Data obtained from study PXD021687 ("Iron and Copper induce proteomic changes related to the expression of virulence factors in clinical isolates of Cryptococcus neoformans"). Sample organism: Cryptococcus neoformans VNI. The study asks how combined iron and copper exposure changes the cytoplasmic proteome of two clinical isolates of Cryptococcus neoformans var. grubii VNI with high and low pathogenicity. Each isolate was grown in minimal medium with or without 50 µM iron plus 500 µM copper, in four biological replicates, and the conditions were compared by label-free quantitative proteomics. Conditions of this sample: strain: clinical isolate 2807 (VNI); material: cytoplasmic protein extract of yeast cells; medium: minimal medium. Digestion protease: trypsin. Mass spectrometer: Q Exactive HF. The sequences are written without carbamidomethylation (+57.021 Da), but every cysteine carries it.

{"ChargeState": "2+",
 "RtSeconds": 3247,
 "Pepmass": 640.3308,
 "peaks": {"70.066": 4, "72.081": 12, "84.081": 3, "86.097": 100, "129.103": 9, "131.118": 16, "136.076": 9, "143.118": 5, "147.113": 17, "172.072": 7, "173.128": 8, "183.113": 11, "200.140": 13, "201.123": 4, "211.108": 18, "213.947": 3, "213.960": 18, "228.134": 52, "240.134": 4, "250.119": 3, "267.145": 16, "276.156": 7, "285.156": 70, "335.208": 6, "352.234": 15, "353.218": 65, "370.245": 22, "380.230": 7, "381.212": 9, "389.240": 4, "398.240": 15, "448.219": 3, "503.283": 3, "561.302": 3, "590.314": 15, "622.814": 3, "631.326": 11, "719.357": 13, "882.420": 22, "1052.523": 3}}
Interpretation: LNGIYESNLEK
Confidence: 99%
Modifications: none
Elemental formula: C56H90N14O20
Mass error: +1.1 ppm
Explained intensity: 72%
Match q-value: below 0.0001
Measured neutral mass: 1278.647 Da
Order taken from the database: L1-N2
Peak labels:
immonium K-NH3	84.081
immonium L/I	86.097
y1-H2O	129.103
immonium Y	136.076
y1	147.113
internal-NG	172.072
a2	200.140
b2-NH3	211.108
b2	228.134
b3-H2O	267.145
y2	276.156
b3	285.156
a4	370.245
b4-H2O	380.230
b4-NH3	381.212
y3	389.240
b4	398.240
internal-NGIY	448.219
y4	503.283
b5	561.302
y5	590.314
prec-H2O 2+	631.326
y6	719.357
y7	882.420
y9	1052.523